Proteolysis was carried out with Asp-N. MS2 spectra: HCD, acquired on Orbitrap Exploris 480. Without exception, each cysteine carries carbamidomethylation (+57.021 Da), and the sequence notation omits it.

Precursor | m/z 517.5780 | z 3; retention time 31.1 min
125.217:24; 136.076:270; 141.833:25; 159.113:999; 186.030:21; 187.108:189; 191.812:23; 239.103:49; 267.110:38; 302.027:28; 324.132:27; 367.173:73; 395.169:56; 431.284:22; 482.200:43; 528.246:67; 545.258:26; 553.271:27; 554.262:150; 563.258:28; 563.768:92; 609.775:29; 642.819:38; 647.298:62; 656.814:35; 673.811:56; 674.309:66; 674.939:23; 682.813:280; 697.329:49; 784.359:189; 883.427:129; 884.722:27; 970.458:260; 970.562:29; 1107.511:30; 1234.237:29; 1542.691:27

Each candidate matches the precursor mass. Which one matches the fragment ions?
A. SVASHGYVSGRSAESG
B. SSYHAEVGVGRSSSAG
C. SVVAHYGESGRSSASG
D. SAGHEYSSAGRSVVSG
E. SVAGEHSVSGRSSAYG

It's E: SVAGEHSVSGRSSAYG. How many b and y ions does each candidate match? 3 for A, 0 for B, 2 for C, 1 for D and 11 for E.

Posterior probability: 0.99
Ions assigned: 159.11 -> a2; 682.81 -> y14²⁺; 136.08 -> imm Y; 970.46 -> y10; 187.11 -> b2; 784.36 -> y8; 554.26 -> y11²⁺; 883.43 -> y9; 674.31 -> y14-H2O²⁺ isotope; 647.30 -> y13²⁺; 395.17 -> int(AGEH); 673.81 -> y14-H2O²⁺; 697.33 -> y7; 239.10 -> y2; 267.11 -> int(EH); 656.81 -> b14²⁺; 1107.51 -> y11; 609.78 -> y12-H2O²⁺; 563.26 -> b6-H2O; 324.13 -> int(GEH); 545.26 -> y11-H2O²⁺